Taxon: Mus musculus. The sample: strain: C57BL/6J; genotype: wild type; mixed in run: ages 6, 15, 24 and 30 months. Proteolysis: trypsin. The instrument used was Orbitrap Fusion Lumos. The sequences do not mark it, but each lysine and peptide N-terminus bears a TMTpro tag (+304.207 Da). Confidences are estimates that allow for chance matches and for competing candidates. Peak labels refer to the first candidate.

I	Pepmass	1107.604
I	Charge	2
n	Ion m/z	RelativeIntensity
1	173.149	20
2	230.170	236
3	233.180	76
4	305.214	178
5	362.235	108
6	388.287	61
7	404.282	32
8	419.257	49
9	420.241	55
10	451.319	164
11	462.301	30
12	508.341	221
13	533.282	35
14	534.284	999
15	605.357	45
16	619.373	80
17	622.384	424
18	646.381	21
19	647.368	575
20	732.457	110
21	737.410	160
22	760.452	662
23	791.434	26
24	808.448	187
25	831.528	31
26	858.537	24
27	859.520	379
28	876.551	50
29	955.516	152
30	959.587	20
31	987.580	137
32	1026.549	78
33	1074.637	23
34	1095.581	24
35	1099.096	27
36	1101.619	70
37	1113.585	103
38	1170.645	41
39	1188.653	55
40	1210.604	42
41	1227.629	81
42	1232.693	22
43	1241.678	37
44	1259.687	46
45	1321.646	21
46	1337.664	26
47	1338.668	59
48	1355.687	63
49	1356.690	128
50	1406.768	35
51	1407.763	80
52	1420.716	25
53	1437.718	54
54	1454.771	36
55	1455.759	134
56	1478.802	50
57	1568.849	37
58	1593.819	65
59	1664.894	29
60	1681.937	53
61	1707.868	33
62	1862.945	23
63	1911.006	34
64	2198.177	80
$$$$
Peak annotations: 534.284: b3; 760.452: b5; 647.368: b4; 622.384: y3; 859.520: b6; 508.341: y2; 808.448: y5; 305.214: intact tag; 451.319: y1; 737.410: y4; 955.516: y6; 987.580: b7; 732.457: a5; 362.235: b1; 1113.585: y8; 1227.629: y9; 619.373: a4; 1026.549: y7; 1101.619: b8; 1355.687: y10; 1338.668: y10-NH3; 1188.653: b9; 1437.718: y11-NH3; 419.257: b2; 1259.687: b10; 605.357: y3-NH3; 1210.604: y9-NH3; 1170.645: b9-H2O; 1241.678: b10-H2O; 1406.768: b11; 831.528: a6; 1099.096: precursor-NH3²⁺; 1337.664: y10-H2O; 1095.581: y8-H2O; 959.587: a7
Possible peptides:
* GGDIIVQNSAFADNGK - 0.99
Calculated monoisotopic mass: 2213.1937 Da; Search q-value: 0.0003; Protein match: Cell surface hyaluronidase (Cemip2, Q5FWI3); Residues: 791-806; Taxon: Mus musculus